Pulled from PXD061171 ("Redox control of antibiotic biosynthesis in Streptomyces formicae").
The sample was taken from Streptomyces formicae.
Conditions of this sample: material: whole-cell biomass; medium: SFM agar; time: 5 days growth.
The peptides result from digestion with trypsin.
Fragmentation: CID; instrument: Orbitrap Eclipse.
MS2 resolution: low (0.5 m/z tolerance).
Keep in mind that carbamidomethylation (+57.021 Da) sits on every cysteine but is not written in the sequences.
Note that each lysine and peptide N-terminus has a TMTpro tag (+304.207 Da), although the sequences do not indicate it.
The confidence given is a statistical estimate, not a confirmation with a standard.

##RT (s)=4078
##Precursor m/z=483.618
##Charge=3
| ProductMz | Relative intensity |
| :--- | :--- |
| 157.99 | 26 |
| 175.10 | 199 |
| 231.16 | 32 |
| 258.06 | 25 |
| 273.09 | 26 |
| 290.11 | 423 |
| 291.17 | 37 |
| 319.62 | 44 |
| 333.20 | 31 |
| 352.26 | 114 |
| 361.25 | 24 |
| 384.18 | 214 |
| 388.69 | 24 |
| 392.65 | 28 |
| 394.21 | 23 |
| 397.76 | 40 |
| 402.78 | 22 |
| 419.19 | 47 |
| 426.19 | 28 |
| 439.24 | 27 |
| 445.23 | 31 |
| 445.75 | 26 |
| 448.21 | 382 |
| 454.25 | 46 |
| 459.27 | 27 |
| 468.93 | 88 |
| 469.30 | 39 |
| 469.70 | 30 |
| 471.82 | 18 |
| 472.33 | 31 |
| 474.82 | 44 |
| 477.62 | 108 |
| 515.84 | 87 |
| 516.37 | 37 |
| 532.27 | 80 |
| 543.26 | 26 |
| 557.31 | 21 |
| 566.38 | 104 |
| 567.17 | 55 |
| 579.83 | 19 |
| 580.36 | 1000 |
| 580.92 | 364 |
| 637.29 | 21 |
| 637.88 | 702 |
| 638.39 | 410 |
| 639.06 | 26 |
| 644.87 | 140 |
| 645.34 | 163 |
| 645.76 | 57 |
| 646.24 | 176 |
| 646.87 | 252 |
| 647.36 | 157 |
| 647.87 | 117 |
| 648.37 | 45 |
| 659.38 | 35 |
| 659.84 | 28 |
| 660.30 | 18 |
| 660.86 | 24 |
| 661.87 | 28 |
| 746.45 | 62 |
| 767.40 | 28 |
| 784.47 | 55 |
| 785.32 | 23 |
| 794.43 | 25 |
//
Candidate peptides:
- RLETLLEDR: near certain, 99%
Chemical formula: C56[13C]7H110N16[15N]2O20
Theoretical neutral mass: 1447.8319 Da
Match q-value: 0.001
Precursor neutral mass: 1447.832 Da
Ions assigned: y_1 = 175.10, y_2 = 290.11, y_3 = 419.19, y_4 = 532.27, y_5 = 645.34, y_6 = 746.45, b_3^2 = 352.26, b_4^2 = 402.78, b_5^2 = 459.27, b_6^2 = 515.84, b_7^2 = 580.36, b_8^2 = 637.88, y_2-17 = 273.09, prec-18^3 = 477.62